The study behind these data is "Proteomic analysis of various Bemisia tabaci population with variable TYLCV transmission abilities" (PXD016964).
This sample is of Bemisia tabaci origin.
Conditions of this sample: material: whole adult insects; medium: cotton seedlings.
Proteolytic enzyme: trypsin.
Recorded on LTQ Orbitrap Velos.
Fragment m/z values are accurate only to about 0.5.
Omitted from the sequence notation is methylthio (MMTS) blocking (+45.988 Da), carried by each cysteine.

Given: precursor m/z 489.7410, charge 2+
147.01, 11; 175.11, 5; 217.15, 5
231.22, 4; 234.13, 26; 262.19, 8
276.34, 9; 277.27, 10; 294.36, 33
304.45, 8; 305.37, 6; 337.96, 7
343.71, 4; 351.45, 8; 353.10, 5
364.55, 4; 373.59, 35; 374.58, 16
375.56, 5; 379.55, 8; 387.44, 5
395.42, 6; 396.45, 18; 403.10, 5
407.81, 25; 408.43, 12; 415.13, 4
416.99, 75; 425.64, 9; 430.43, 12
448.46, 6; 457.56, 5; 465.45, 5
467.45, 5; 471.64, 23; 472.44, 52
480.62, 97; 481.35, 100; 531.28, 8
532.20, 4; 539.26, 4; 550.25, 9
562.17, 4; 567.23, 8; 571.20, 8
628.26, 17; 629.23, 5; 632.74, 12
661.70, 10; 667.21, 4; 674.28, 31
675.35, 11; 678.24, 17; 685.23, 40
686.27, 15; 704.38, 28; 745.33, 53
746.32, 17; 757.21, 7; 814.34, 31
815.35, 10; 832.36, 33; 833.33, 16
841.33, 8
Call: HRGPPEASQ [near certain]
Calculated mass: 977.4679 Da; Matched intensity: 39%; Cleavages seen: 7 of 8; Neutral mass: 977.467 Da
Fragment matches: 480.62 [parent-H2O++] | 745.33 [b7] | 685.23 [y7] | 832.36 [b8] | 674.28 [b6] | 814.34 [b8-H2O] | 234.13 [y2] | 628.26 [y6] | 746.32 [b7 M+1] | 833.33 [b8 M+1] | 686.27 [y7 M+1] | 675.35 [b6 M+1] | 147.01 [y1] | 841.33 [y8] | 531.28 [y5] | 629.23 [y6 M+1] | 667.21 [y7-H2O]